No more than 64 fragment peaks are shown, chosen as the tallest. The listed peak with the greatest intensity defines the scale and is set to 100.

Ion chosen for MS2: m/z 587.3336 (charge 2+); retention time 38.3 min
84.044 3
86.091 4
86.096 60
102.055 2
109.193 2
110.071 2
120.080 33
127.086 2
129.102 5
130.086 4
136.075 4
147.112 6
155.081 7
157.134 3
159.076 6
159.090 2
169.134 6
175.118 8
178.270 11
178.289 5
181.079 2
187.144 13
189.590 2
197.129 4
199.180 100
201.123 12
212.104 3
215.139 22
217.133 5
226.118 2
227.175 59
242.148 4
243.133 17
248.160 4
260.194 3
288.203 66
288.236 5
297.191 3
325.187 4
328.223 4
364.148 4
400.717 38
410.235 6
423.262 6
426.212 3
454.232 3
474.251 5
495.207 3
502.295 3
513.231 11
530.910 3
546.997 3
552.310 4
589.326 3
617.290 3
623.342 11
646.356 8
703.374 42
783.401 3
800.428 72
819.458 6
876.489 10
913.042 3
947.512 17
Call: ILFPGGSVDLR
Conf.: confident
Competing matches: none in contention
Formula: C54H88N14O15
Calculated mass: 1172.6554 Da
Mass error: -2.3 ppm
Intensity explained: 67%
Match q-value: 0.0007
Neutral mass: 1172.653 Da
Cleavage: one end was not made by the enzyme
Order taken from the database: V8-D9
Assigned peaks:
84.044 3 n/a
86.091 4 n/a
86.096 60 imm L/I
102.055 2 n/a
109.193 2 n/a
110.071 2 n/a
120.080 33 imm F
127.086 2 internal PG-CO
129.102 5 n/a
130.086 4 n/a
136.075 4 n/a
147.112 6 n/a
155.081 7 internal PG
157.134 3 n/a
159.076 6 n/a
159.090 2 n/a
169.134 6 n/a
175.118 8 y1
178.270 11 n/a
178.289 5 n/a
181.079 2 n/a
187.144 13 n/a
189.590 2 n/a
197.129 4 n/a
199.180 100 a2
201.123 12 n/a
212.104 3 internal PGG
215.139 22 n/a
217.133 5 n/a
226.118 2 n/a
227.175 59 b2
242.148 4 n/a
243.133 17 n/a
248.160 4 n/a
260.194 3 n/a
288.203 66 y2
288.236 5 n/a
297.191 3 n/a
325.187 4 n/a
328.223 4 n/a
364.148 4 n/a
400.717 38 y8^2
410.235 6 n/a
423.262 6 n/a
426.212 3 n/a
454.232 3 n/a
474.251 5 y9^2
495.207 3 n/a
502.295 3 y4
513.231 11 internal PGGSVD
530.910 3 n/a
546.997 3 n/a
552.310 4 n/a
589.326 3 y5
617.290 3 n/a
623.342 11 n/a
646.356 8 y6
703.374 42 y7
783.401 3 y8-NH3
800.428 72 y8
819.458 6 n/a
876.489 10 n/a
913.042 3 n/a
947.512 17 n/a

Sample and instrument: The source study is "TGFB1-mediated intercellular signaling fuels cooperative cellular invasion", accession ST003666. Material from Homo sapiens was analysed. Sample conditions: material: conditioned medium; strain: follower subpopulation. Digestion protease: trypsin. The instrument in this experiment was Thermo Orbitrap Fusion Lumos Tribrid; ions were fragmented by HCD.